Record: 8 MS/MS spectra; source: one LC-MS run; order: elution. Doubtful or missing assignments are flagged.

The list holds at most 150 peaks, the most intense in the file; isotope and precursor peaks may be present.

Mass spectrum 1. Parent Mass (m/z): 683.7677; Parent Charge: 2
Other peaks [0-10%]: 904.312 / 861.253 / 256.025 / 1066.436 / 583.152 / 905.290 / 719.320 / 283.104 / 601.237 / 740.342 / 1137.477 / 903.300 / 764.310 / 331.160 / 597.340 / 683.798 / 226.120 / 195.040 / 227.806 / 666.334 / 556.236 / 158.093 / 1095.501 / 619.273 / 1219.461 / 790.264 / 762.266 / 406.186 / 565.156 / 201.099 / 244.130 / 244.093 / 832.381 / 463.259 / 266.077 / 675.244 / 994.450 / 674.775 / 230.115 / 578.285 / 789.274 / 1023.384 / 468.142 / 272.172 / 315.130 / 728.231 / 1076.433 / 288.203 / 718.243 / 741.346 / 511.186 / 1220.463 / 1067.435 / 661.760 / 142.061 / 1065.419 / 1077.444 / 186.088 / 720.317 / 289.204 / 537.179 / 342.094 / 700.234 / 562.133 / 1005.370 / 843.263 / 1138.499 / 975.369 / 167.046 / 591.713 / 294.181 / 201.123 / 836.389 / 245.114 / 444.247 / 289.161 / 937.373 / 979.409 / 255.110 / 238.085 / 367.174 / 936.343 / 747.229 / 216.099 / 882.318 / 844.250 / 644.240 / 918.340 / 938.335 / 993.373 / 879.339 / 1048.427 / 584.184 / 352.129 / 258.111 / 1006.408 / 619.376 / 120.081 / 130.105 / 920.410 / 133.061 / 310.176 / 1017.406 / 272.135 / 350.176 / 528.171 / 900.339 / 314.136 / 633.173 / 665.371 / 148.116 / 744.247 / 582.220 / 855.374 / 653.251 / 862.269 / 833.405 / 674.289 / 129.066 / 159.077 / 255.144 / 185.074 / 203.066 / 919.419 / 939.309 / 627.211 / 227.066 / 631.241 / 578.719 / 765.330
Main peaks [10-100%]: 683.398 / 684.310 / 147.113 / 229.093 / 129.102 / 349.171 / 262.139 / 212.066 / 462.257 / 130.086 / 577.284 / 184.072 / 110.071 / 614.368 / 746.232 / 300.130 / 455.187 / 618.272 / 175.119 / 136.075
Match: NNASTDYDLSDK, carrying an aluminium ion in place of three protons (+23.958 Da) at an undetermined site
Confidence: fairly confident, 90%
Observed mass: 1365.521 Da
Matched peaks: 129.102 y1-18 | 130.086 y1-17 | 130.105 y1-18 iso1 | 136.075 imm(Y) | 147.113 y1 | 148.116 y1 iso1 | 201.099 a2 | 212.066 b2-17 | 229.093 b2 | 244.130 y2-18 | 245.114 y2-17 | 262.139 y2 | 272.135 a3 | 283.104 b3-17 | 300.130 b3 | 331.160 y3-18 | 349.171 y3 | 350.176 y3 iso1 | 444.247 y4-18 | 462.257 y4 | 463.259 y4 iso1 | 577.284 y5 | 578.285 y5 iso1 | 740.342 y6 | 741.346 y6 iso1 | 762.266 a7 | 790.264 b7 | 879.339 y7 | 905.290 b8

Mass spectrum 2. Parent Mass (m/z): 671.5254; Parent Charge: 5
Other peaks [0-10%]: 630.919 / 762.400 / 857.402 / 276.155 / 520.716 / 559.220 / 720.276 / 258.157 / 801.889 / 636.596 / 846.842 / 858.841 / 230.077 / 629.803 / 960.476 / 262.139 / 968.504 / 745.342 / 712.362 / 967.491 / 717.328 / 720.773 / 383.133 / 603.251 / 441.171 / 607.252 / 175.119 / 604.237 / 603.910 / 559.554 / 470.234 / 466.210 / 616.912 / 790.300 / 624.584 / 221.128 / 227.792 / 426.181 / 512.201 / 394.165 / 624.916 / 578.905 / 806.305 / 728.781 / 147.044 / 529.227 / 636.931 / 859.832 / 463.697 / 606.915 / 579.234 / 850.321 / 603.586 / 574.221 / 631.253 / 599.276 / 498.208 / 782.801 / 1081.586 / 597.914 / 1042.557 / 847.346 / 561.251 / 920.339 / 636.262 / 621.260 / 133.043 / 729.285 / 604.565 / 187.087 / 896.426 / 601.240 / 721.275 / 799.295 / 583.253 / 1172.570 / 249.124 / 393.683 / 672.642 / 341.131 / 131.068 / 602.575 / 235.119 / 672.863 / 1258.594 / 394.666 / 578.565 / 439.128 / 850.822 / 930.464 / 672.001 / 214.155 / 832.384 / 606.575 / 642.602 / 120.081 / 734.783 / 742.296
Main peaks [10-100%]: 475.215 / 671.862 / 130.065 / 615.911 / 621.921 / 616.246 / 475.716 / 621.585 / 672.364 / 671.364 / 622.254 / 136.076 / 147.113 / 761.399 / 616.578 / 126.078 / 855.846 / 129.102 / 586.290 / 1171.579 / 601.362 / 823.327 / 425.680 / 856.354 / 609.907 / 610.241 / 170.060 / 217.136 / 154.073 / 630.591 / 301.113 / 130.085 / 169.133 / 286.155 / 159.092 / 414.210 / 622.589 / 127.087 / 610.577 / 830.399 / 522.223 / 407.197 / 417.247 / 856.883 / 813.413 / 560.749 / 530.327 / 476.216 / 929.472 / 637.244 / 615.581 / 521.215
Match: SPGEVTGFGEPLSPGEIRFIEN[Deamidated]QEKYGEASK
Confidence: doubtful, 30%
Next best: NGSGSGFVPDSLRC[Carbamidomethyl]WQLASYVHAWMSERR [doubtful, 10%]; SPGEVTGFGEPLSPGEIRFIENQ[Deamidated]EKYGEASK [doubtful, 10%]; SPGEVTGFGEPLSPGEIRFIENQEKYGEASK selected as M+1 [doubtful, 5%]
Observed mass: 3352.591 Da
Matched peaks, taking the likeliest candidate: 120.081 imm(F) | 129.102 y1-18 | 130.085 y1-17 | 136.076 imm(Y) | 147.113 y1 | 470.234 b5 | 832.384 b9 | 1171.579 b12 | 1258.594 b13

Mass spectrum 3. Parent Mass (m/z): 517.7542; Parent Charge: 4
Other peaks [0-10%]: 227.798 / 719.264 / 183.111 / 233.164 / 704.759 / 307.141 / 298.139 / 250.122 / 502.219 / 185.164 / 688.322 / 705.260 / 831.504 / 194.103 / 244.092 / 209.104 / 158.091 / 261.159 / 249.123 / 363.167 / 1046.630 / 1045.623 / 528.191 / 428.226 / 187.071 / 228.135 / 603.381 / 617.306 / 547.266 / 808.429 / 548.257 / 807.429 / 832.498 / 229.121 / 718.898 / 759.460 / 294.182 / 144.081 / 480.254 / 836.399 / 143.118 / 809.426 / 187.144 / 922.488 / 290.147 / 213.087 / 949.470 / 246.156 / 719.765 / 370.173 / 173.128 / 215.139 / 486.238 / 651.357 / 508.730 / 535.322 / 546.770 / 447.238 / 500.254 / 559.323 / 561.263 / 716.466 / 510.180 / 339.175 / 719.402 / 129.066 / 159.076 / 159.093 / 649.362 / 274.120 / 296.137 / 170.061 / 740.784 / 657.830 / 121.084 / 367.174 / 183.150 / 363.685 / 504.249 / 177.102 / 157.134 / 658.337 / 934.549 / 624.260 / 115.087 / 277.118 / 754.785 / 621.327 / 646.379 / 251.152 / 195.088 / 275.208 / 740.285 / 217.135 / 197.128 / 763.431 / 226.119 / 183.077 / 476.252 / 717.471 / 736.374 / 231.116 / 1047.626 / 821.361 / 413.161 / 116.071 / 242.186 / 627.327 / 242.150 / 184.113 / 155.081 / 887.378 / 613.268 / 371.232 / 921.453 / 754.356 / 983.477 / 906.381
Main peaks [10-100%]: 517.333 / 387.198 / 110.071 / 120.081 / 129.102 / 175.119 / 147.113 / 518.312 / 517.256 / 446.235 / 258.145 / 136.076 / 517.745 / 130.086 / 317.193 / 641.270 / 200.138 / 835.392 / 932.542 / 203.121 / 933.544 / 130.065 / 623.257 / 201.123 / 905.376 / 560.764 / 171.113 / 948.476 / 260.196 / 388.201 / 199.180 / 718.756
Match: N[Deamidated]GMHSLIATGHLFSVDPDR
Confidence: fairly confident, 95%
Precursor error: +1.6 ppm
Taxon: Mus musculus
Observed mass: 2066.988 Da
Matched peaks: 110.071 imm(H) | 120.081 imm(F) | 121.084 imm(F) iso1 | 158.091 y1-17 | 175.119 y1 | 194.103 y3^2 | 290.147 y2 | 296.137 int TGH | 367.174 int ATGH | 370.173 y3-17 | 387.198 y3 | 388.201 y3 iso1 | 413.161 int GMHS | 502.219 y4 | 510.180 b5-18 | 528.191 b5 | 560.764 b11^2 | 561.263 b11^2 iso1 | 617.306 b12^2 | 623.257 b6-18 | 624.260 b6-18 iso1 | 641.270 b6 | 657.830 y12^2 | 658.337 y12^2 iso1 | 688.322 y6 | 754.356 b7 | 835.392 y7 | 836.399 y7 iso1 | 948.476 y8

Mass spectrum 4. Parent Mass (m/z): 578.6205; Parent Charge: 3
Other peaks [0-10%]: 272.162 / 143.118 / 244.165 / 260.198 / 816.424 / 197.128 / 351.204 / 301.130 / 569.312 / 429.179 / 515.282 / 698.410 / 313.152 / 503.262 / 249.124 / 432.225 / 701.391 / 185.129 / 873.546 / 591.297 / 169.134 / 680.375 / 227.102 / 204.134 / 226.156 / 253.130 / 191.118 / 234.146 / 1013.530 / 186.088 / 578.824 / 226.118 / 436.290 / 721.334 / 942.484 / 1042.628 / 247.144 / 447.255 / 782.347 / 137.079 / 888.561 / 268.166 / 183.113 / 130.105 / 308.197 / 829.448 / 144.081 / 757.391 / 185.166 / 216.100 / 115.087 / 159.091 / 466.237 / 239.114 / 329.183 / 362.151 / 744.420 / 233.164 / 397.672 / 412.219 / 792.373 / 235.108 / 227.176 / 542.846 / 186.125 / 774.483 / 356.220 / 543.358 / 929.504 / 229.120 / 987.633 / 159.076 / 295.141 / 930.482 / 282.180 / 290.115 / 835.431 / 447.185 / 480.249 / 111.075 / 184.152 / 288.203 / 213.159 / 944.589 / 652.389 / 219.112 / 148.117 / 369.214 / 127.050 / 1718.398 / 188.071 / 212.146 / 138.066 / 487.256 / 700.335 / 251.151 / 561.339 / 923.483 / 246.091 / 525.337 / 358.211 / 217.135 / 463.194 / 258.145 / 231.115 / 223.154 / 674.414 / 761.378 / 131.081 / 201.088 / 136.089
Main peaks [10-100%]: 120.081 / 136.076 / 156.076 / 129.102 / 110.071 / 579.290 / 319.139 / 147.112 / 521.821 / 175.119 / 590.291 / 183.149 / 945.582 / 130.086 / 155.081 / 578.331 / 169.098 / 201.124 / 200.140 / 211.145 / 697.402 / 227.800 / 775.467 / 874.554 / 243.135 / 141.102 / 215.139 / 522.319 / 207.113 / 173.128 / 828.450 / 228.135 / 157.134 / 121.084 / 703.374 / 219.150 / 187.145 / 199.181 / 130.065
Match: KPPLFNMNAMSALYH
Confidence: confident, 99%
Precursor error: -1.9 ppm
Observed mass: 1732.840 Da
Cleavage: one end was not made by the enzyme
Matched peaks: 110.071 imm(H) | 111.075 imm(H) iso1 | 120.081 imm(F) | 121.084 imm(F) iso1 | 136.076 imm(Y) | 137.079 imm(Y) iso1 | 138.066 y1-18 | 156.076 y1 | 226.156 b2 | 272.162 int SAL | 290.115 int AMS | 301.130 y2-18 | 308.197 int PPL | 319.139 y2 | 358.211 int PLF | 432.225 y3 | 436.290 b4 | 503.262 y4 | 569.312 int PPLFN | 590.291 y5 | 591.297 y5 iso1 | 680.375 b6-17 | 697.402 b6 | 698.410 b6 iso1 | 721.334 y6 | 792.373 y7 | 828.450 b7 | 829.448 b7 iso1 | 942.484 b8 | 1013.530 b9

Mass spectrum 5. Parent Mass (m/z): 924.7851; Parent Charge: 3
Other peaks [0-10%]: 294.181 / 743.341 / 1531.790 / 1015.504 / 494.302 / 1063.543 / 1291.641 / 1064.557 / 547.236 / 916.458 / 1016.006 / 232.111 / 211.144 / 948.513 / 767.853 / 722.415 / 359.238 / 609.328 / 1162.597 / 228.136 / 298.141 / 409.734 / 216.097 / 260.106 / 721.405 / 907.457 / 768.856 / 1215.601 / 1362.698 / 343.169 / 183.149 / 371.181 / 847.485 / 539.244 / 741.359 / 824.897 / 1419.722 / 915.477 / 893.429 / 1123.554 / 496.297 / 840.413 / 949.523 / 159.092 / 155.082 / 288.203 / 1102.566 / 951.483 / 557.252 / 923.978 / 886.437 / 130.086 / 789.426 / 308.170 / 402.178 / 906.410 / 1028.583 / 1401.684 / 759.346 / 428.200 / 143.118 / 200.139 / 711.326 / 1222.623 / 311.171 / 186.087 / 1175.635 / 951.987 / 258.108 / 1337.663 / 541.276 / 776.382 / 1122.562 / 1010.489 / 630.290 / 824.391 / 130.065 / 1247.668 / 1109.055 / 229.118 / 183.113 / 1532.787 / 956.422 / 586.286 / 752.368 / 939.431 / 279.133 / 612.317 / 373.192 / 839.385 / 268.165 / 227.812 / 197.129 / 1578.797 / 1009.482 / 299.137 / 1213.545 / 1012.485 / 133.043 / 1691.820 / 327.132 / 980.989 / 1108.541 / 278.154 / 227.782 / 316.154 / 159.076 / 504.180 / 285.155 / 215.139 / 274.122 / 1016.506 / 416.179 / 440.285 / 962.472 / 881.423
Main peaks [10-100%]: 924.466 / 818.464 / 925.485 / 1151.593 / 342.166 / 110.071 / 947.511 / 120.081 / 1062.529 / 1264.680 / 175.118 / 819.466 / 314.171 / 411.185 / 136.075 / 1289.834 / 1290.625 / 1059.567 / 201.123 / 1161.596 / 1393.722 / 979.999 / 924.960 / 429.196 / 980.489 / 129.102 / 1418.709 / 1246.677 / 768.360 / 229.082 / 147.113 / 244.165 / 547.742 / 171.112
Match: IGHTGMETEHIVDNILAVSEM[Oxidation]LSEK selected as M+3
Confidence: tentative, 50%
Observed mass: 2771.333 Da (M+3 peak)
Matched peaks: 110.071 imm(H) | 129.102 y1-18 | 130.065 y2-17^2 | 130.086 y1-17 | 143.118 a2 | 147.113 y1 | 171.112 b2 | 308.170 b3 | 411.185 y7-18^2 | 547.236 b10^2 | 547.742 b10^2 iso1 | 609.328 y11-18^2 | 759.346 b14-17^2 | 767.853 b14^2 | 768.360 b14^2 iso1 | 768.856 b14^2 iso2 | 824.391 b15^2 | 824.897 b15^2 iso1 | 839.385 y7 | 907.457 y16^2 | 916.458 b17^2 | 956.422 b9 | 1009.482 y9 | 1010.489 y9 iso1 | 1122.562 y10

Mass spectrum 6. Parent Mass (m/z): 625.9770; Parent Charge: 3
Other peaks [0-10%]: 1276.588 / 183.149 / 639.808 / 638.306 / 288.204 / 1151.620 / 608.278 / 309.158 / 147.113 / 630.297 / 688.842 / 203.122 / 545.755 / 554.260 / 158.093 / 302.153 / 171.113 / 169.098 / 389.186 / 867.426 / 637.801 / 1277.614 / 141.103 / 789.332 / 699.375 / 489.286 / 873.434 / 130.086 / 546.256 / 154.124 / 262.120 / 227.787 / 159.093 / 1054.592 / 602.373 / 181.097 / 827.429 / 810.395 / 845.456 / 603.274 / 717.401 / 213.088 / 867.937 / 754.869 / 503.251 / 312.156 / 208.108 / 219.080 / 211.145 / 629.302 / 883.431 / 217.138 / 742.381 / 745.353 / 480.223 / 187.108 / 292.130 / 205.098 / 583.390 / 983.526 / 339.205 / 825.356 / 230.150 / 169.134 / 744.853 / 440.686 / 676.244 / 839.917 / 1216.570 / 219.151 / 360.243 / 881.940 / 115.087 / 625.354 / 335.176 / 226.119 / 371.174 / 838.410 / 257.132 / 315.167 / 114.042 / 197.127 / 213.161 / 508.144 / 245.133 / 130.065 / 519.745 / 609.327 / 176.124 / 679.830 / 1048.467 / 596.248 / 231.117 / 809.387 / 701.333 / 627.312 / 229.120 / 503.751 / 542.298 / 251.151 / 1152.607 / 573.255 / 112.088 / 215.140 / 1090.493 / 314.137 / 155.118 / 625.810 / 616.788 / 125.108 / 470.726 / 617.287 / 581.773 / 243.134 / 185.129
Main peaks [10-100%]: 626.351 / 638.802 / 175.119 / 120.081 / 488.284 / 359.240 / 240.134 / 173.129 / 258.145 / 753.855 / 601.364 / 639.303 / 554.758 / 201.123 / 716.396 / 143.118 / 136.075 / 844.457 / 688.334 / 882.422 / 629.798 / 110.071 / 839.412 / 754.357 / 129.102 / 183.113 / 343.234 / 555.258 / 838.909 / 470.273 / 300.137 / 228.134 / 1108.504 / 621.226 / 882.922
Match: no confident match
Observed mass: 1874.909 Da

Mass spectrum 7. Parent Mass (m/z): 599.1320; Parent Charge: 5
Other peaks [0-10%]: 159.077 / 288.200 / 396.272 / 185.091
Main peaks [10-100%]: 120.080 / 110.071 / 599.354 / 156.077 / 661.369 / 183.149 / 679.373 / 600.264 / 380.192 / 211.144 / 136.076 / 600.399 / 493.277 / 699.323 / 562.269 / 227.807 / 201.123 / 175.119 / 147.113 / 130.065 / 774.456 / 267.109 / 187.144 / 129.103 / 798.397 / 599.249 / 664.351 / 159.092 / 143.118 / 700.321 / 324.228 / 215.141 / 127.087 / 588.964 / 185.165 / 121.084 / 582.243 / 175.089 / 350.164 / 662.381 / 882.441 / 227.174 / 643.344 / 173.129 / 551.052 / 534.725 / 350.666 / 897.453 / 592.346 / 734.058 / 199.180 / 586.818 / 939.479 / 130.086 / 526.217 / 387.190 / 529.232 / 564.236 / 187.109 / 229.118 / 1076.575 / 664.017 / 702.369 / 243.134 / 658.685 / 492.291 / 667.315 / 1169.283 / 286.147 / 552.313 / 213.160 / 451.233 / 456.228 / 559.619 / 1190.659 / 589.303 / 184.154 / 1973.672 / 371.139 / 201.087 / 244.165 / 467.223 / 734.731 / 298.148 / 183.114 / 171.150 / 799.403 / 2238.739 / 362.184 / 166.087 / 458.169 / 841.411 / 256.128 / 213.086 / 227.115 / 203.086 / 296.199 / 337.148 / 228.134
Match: EHLLVSIPLLISHLEAESIVVHTYAAH
Confidence: confident, 99%
Precursor error: +0.2 ppm
Taxon: Mus musculus
Observed mass: 2990.624 Da
Cleavage: one end was not made by the enzyme
Matched peaks: 110.071 imm(H) | 136.076 imm(Y) | 156.077 y1 | 227.115 y2 | 267.109 b2 | 298.148 y3 | 324.228 int IPL | 350.164 y6^2 | 350.666 y6^2 iso1 | 362.184 b3-18 | 380.192 b3 | 451.233 int HLEA | 467.223 int SHLE | 493.277 b4 | 559.619 y15^3 | 562.269 y5 | 592.346 b5 | 661.369 b18^3 | 664.017 y18^3 | 664.351 y18^3 iso1 | 679.373 b6 | 699.323 y6 | 700.321 y6 iso1 | 734.058 y20^3 | 774.456 b7-18 | 798.397 y7 | 799.403 y7 iso1 | 882.441 y16^2 | 897.453 y8

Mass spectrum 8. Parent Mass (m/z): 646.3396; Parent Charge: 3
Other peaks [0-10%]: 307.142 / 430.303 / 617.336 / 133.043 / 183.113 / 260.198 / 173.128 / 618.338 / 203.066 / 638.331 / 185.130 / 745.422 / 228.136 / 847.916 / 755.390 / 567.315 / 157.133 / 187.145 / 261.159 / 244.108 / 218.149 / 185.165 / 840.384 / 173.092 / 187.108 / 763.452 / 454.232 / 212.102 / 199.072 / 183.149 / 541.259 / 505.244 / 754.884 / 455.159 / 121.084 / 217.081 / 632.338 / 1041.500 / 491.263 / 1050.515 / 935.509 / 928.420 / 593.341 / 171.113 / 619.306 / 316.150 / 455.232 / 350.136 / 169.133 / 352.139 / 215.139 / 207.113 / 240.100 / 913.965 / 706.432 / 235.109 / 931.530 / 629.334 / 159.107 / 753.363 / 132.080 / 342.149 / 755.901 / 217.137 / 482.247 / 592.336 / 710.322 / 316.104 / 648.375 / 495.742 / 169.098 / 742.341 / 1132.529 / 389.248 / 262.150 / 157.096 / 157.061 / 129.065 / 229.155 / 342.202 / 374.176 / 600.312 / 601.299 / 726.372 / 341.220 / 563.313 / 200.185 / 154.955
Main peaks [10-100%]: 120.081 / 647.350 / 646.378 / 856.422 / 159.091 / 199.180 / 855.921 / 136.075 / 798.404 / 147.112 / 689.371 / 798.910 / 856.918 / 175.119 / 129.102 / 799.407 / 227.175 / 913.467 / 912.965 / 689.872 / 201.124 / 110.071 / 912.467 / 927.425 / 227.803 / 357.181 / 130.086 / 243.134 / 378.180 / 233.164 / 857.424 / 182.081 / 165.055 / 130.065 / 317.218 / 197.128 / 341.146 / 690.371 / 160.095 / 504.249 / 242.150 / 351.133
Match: ILDSMPVLDSVLNETLR and a sodium ion in place of a proton (+21.982 Da), position not fixed by the fragments
Confidence: fairly confident, 90%
Taxon: Mus musculus
Observed mass: 1935.997 Da
Matched peaks: 175.119 y1 | 199.180 a2 | 200.185 a2 iso1 | 227.175 b2 | 316.150 int LDS | 342.202 b3 | 389.248 y3 | 632.338 y5 | 689.371 y12^2 | 689.872 y12^2 iso1 | 690.371 y12^2 iso2 | 745.422 y6 | 754.884 y13^2 | 755.390 y13^2 iso1 | 798.404 y14^2 | 798.910 y14^2 iso1 | 799.407 y14^2 iso2 | 855.921 y15^2 | 856.422 y15^2 iso1 | 856.918 y15^2 iso2 | 857.424 y15^2 iso3 | 912.467 y16^2 | 912.965 y16^2 iso1 | 913.467 y16^2 iso2 | 913.965 y16^2 iso3 | 931.530 y8 | 1050.515 y9-18

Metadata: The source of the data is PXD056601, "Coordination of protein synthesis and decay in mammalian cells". Taxonomy: Mus musculus. The study asks how changes in global protein synthesis rates alter protein degradation and dilution rates in mammalian cells. It combines live-cell imaging and modelling with label-free proteomics of mouse fibroblasts (NIH/3T3) and mouse embryonic stem cells (CGR8) treated with cycloheximide or DMSO vehicle. The enzyme used for digestion was trypsin. These are HCD spectra acquired on Orbitrap Exploris 480.